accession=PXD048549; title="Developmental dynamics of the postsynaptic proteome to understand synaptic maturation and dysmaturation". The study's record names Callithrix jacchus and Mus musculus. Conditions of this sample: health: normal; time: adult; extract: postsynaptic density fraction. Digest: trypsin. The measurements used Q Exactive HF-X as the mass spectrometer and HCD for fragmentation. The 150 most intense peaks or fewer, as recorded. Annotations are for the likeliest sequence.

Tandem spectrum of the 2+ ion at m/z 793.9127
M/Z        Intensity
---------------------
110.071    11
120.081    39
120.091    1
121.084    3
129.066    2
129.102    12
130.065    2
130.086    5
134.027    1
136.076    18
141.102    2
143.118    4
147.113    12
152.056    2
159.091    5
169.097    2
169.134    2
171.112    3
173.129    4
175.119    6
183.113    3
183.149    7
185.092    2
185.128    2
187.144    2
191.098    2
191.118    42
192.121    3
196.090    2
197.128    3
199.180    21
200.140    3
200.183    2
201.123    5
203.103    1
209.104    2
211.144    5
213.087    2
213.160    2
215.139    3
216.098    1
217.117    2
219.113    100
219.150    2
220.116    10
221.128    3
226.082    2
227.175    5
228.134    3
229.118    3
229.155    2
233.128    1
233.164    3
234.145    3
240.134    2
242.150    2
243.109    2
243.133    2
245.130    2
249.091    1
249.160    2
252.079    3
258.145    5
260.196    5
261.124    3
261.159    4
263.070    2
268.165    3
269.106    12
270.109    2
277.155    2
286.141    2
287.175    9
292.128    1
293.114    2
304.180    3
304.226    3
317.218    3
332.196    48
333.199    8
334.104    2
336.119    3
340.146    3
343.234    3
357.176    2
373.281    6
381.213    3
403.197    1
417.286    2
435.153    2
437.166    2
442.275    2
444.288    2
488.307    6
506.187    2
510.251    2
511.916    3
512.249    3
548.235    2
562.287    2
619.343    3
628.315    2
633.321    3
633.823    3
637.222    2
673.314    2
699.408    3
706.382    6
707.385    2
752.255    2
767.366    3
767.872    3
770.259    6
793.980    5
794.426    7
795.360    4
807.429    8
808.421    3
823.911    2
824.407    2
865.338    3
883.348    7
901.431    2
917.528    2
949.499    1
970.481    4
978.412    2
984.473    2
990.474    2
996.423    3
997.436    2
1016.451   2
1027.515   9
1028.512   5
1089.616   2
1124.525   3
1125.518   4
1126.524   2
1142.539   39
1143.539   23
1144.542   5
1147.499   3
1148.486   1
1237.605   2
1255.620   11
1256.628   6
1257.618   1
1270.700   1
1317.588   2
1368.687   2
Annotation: [(147.11, "y1 +K"), (260.20, "y2 +L"), (373.28, "y3 +L"), (488.31, "y4 +D"), (619.34, "y5 +M"), (706.38, "y6 +S"), (807.43, "y7 +T"), (970.48, "y8 +Y"), (1027.52, "y9 +G"), (1142.54, "y10 +N[+0.9840]"), (1255.62, "y11 +I"), (628.32, "y11++"), (219.11, "b2 +AF"), (332.20, "b3 +L"), (129.10, "y1-H2O"), (130.09, "y1-NH3"), (1124.53, "y10-H2O"), (1125.52, "y10-NH3"), (1237.61, "y11-H2O"), (191.12, "a2"), (199.18, "internal-LI-CO"), (201.12, "internal-IN[+0.9840]-CO"), (227.18, "internal-LI"), (229.12, "internal-IN[+0.9840]"), (233.16, "internal-FL-CO"), (261.16, "internal-FL"), (286.14, "internal-IN[+0.9840]G"), (334.10, "internal-SMD"), (336.12, "internal-N[+0.9840]GY"), (435.15, "internal-TSMD"), (437.17, "internal-N[+0.9840]GYT"), (120.08, "Imm-F"), (136.08, "Imm-Y"), (121.08, "Imm-F iso1"), (192.12, "a2 iso1"), (200.18, "internal-LI-CO iso1"), (220.12, "b2 iso1"), (333.20, "b3 iso1"), (707.39, "y6 iso1"), (1028.51, "y9 iso1"), (1126.52, "y10-NH3 iso1"), (1143.54, "y10 iso1"), (1144.54, "y10 iso2"), (1256.63, "y11 iso1")]
Best candidate: AFLIN[+0.9840]GYTSMDLLK - 99%
Mods: deamidation on N5; Chemical formula: C73H115N15O22S; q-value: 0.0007; Neutral mass: 1585.811 Da